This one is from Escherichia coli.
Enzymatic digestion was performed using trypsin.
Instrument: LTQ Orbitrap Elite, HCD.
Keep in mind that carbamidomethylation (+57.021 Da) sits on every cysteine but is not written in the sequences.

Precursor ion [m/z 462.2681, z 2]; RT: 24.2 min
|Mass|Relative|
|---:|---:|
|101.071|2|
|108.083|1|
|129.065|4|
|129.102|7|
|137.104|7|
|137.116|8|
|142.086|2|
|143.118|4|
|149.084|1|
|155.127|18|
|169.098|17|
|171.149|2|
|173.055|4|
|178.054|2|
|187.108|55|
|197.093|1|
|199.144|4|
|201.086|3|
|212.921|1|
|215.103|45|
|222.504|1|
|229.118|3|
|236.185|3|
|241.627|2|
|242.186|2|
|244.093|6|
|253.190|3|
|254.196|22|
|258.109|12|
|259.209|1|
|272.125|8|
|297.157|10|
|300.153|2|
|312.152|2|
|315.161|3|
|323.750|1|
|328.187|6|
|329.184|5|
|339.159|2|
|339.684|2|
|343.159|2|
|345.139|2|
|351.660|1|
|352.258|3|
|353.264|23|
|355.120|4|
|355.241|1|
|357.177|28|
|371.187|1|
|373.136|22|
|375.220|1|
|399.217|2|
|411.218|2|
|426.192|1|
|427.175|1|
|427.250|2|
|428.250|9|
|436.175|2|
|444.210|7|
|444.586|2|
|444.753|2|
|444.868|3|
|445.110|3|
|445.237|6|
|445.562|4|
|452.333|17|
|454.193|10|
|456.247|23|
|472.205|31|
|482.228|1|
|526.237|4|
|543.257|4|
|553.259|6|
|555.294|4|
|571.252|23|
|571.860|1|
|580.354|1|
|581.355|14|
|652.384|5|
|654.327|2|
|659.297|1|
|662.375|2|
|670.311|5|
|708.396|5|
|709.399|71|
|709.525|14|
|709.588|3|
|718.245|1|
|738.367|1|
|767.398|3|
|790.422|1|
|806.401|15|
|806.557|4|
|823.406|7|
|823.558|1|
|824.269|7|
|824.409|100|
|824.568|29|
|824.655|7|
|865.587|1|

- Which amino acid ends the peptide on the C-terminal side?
  Lysine [K].

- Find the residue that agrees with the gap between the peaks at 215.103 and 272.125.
  The interval measures 57.022 and matches glycine (G), residue mass 57.021.

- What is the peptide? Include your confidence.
  VDGAEVVVK[Label:13C(6)15N(2)]
Match confidence: secure

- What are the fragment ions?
  155.127 y1; 254.196 y2; 353.264 y3; 452.333 y4; 215.103 b2; 272.125 b3; 343.159 b4; 472.205 b5; 137.116 y1-H2O; 236.185 y2-H2O; 197.093 b2-H2O; 454.193 b5-H2O; 553.259 b6-H2O; 187.108 a2; 315.161 a4; 444.210 a5; 244.093 DGA internal; 258.109 GAE internal; 300.153 AEV internal; 328.187 EVV internal; 357.177 GAEV internal; 373.136 DGAE internal; 427.250 EVVV internal

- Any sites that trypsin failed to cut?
  No missed cleavages.

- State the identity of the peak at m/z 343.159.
  Peak m/z 343.159 -> b4: the first 4 residues (VDGA), charge 1+.

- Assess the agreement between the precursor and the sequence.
  The m/z calculates to 462.2680, so the error is +0.2 ppm.